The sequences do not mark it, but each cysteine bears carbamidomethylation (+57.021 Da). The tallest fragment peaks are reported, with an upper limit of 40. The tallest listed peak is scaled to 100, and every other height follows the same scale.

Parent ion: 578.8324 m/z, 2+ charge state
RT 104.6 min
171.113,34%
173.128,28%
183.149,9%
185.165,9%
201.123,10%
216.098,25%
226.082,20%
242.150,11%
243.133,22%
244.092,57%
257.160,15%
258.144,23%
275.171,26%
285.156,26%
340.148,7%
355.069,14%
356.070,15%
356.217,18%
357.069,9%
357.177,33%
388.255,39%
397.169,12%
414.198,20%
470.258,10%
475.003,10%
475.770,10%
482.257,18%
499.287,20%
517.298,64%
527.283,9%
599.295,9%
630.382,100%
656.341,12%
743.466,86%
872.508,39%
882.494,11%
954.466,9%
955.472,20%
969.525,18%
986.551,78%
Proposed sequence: GINELIELQK
Est. probability: 99%
Other candidates: none found
Calculated monoisotopic mass: 1155.6499 Da
Matched intensity: 81%
Bonds covered: 7 of 9
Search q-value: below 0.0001
From protein: Ribonuclease PH (rph, O67069)
Measured neutral mass: 1155.650 Da
Order not shown by the fragments: G1-I2, Q9-K10
Assignments: b2 (171.113), int NE-CO (216.098), int NE-H2O (226.082), int LQ (242.150), int EL (243.133), int NE (244.092), a3 (257.160), y2-NH3 (258.144), y2 (275.171), b3 (285.156), int ELI (356.217), int INE (357.177), y3 (388.255), b4-NH3 (397.169), b4 (414.198), int INEL (470.258), y4-H2O (499.287), y4 (517.298), b5 (527.283), y5 (630.382), y6 (743.466), y7 (872.508), b8 (882.494), y8-NH3 (969.525), y8 (986.551)

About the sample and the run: Derived from Aquifex aeolicus. Sample conditions: strain: VF5; material: cells; medium: SME mineral medium with thiosulfate under H2/CO2; time: late exponential phase; extract: total protein extract (5% SDS), S-Trap digestion. Proteins were proteolysed with trypsin. Recorded with HCD fragmentation (instrument: Q Exactive).